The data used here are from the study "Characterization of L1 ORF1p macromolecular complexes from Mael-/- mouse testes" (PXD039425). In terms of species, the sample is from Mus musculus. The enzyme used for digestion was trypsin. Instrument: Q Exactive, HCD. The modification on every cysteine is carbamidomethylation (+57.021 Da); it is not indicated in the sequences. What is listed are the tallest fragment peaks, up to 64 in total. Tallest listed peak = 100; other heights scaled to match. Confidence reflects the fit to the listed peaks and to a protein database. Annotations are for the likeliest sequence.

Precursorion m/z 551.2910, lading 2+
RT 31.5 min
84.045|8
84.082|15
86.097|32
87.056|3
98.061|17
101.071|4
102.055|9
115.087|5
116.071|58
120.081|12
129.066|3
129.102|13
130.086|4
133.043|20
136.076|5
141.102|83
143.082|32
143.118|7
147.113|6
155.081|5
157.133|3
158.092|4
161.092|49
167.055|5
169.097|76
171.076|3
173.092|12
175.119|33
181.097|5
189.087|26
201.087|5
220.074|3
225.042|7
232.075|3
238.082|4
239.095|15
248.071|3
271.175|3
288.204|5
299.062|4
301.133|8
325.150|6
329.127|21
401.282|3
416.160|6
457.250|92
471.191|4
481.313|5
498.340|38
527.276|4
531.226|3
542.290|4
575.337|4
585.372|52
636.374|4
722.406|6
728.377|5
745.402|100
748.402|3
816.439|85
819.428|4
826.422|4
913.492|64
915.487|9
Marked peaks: 175.12 y1 +R, 288.20 y2 +L, 498.34 y4 +PI, 585.37 y5 +S, 745.40 y6 +C, 816.44 y7 +A, 913.49 y8 +P, 457.25 y8++, 189.09 b2 +ST, 158.09 y1-NH3, 271.18 y2-NH3, 481.31 y4-NH3, 728.38 y6-NH3, 171.08 b2-H2O, 161.09 a2, 542.29 prec-H2O++, 141.10 int(PA-CO), 169.10 int(PA), 220.07 int(CS-CO), 232.08 int(AC), 248.07 int(CS), 329.13 int(PAC), 416.16 int(PACS), 86.10 imm. L/I, 133.04 imm. C(cam)
Peptide matches:
1. STPACSPILR 0.99
Mods: only the fixed ones
Calculated mass: 1100.5648 Da
Error: +2.4 ppm
Explained intensity: 71%
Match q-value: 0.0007
Observed mass: 1100.567 Da
Order taken from the database: S1-T2, P7-I8